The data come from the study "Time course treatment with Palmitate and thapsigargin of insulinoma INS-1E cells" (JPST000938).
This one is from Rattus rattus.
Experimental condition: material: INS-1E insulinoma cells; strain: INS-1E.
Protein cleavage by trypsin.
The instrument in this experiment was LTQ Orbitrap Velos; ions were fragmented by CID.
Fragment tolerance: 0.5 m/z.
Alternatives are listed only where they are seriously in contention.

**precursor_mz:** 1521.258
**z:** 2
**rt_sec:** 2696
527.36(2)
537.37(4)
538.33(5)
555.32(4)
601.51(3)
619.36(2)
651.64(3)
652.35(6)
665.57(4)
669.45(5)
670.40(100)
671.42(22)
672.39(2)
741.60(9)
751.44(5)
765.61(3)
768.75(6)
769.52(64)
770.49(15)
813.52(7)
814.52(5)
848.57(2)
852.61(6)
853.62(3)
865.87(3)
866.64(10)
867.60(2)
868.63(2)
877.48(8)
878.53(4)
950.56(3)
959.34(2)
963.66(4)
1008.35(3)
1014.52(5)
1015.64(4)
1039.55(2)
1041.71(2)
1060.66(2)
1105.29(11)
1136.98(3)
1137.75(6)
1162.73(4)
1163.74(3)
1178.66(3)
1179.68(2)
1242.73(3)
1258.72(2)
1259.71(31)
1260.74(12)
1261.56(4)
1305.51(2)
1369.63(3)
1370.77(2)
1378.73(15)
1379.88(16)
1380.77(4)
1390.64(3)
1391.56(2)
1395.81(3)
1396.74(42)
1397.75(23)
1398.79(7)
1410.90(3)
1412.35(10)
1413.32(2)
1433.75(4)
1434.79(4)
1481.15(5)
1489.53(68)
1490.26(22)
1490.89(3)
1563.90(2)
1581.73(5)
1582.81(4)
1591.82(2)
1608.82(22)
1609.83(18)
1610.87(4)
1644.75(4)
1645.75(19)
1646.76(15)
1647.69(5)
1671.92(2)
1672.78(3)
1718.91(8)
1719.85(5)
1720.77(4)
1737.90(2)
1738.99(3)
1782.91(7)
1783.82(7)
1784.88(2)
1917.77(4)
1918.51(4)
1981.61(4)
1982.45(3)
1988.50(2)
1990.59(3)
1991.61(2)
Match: [iTRAQ8plex]-SYDVPPPPM[Oxidation]EPDHPFYSNISK[iTRAQ8plex]
Match confidence: 0.99
Explained intensity: 61%; Backbone bonds with an ion: 14 of 20; Protein: Phosphoglycerate mutase 1 (Pgam1, P25113); Residues: 118-138
Assigned peaks: 527.36 a(2), 537.37 b(2)-H2O, 555.32 b(2), 652.35 b(3)-H2O, 670.40 b(3), 671.42 b(3) 13C, 751.44 b(4)-H2O, 765.61 y(4), 769.52 b(4), 770.49 b(4) 13C, 848.57 b(5)-H2O, 852.61 y(5), 853.62 y(5) 13C, 866.64 b(5), 867.60 b(5) 13C, 963.66 b(6), 1015.64 y(6), 1060.66 b(7), 1162.73 y(7), 1163.74 y(7) 13C, 1242.73 y(8)-NH3, 1259.71 y(8), 1260.74 y(8) 13C, 1378.73 y(9)-H2O, 1379.88 y(9)-NH3, 1380.77 y(9)-NH3 13C, 1396.74 y(9), 1397.75 y(9) 13C, 1433.75 b(10), 1434.79 b(10) 13C, 1591.82 y(11)-NH3, 1608.82 y(11), 1609.83 y(11) 13C, 1645.75 b(12), 1646.76 b(12) 13C, 1737.90 y(12), 1738.99 y(12) 13C, 1782.91 b(13), 1783.82 b(13) 13C